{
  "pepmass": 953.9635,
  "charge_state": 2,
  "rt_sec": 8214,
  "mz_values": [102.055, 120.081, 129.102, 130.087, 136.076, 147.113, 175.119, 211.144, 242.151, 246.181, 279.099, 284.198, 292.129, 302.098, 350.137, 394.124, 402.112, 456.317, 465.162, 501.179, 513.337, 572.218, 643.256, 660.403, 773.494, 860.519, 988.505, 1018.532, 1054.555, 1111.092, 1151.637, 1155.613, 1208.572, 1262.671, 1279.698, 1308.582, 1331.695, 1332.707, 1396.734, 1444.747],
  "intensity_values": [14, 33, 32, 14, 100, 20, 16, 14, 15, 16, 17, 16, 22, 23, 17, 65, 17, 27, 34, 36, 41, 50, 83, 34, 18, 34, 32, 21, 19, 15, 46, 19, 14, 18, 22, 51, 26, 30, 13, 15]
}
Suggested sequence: YDDAYQYQSIFGPLVK
Match probability: 99%
Formula: C90H127N19O27; Bonds covered: 12 of 15; Source protein: Upf1 domain-containing protein (DPMN_112561, A0A9D4KFW3); Measured neutral mass: 1905.912 Da
Fragment matches:
- y1, 147.113
- y2, 246.181
- y4, 456.317
- y5, 513.337
- y6, 660.403
- y7, 773.494
- y8, 860.519
- y10, 1151.637
- y11, 1279.698
- b2, 279.099
- b3, 394.124
- b4, 465.162
- y1-H2O, 129.102
- y1-NH3, 130.087
- y11-NH3, 1262.671
- internal PL, 211.144
- internal YQ, 292.129
- internal DDA, 302.098
- imm F, 120.081
- imm Y, 136.076

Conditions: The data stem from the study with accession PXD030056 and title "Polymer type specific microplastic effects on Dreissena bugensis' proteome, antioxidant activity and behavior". Taxon: Dreissena rostriformis bugensis. Sample conditions: material: digestive gland. The protease used was trypsin. Acquisition was done on Q Exactive HF-X.